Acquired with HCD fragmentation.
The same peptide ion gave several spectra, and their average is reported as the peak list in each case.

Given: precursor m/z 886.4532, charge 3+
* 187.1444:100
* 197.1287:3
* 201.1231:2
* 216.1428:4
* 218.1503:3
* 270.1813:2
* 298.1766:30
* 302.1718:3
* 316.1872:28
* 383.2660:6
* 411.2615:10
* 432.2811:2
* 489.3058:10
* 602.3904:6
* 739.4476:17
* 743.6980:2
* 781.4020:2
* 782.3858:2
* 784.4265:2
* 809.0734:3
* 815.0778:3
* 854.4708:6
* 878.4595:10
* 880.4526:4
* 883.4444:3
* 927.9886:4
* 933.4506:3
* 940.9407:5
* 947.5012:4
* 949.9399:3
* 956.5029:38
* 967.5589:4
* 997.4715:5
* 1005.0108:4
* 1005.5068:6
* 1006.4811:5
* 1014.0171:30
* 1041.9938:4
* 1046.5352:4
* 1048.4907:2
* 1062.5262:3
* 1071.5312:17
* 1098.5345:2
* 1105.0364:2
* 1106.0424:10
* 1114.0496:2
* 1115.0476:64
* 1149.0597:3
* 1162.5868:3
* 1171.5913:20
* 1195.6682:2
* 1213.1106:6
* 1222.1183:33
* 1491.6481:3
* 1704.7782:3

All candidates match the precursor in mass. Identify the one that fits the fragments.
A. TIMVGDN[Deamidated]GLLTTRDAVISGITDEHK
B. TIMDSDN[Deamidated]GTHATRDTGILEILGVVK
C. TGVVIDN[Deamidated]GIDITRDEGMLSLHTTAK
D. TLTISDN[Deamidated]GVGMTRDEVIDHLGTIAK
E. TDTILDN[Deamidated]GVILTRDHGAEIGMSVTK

D = TLTISDN[Deamidated]GVGMTRDEVIDHLGTIAK. How many b and y ions match? 2 for A, 1 for B, 2 for C, 18 for D and 1 for E.

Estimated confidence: confident
Peak annotations: 218.1503 = y2; 432.2811 = y4; 489.3058 = y5; 602.3904 = y6; 739.4476 = y7; 854.4708 = y8; 967.5589 = y9; 1195.6682 = y11; 784.4265 = y14²⁺; 878.4595 = y16²⁺; 927.9886 = y17²⁺; 956.5029 = y18²⁺; 1014.0171 = y19²⁺; 1071.5312 = y20²⁺; 1115.0476 = y21²⁺; 1171.5913 = y22²⁺; 781.4020 = y22³⁺; 1222.1183 = y23²⁺; 815.0778 = y23³⁺; 316.1872 = b3; 201.1231 = y2-NH3; 947.5012 = y18-H2O²⁺; 1005.0108 = y19-H2O²⁺; 1005.5068 = y19-NH3²⁺; 1062.5262 = y20-H2O²⁺; 1106.0424 = y21-H2O²⁺; 1162.5868 = y22-H2O²⁺; 1213.1106 = y23-H2O²⁺; 197.1287 = b2-H2O; 298.1766 = b3-H2O; 411.2615 = b4-H2O; 1105.0364 = b21-NH3²⁺; 187.1444 = a2; 880.4526 = p-H2O³⁺; 302.1718 = internal-TIS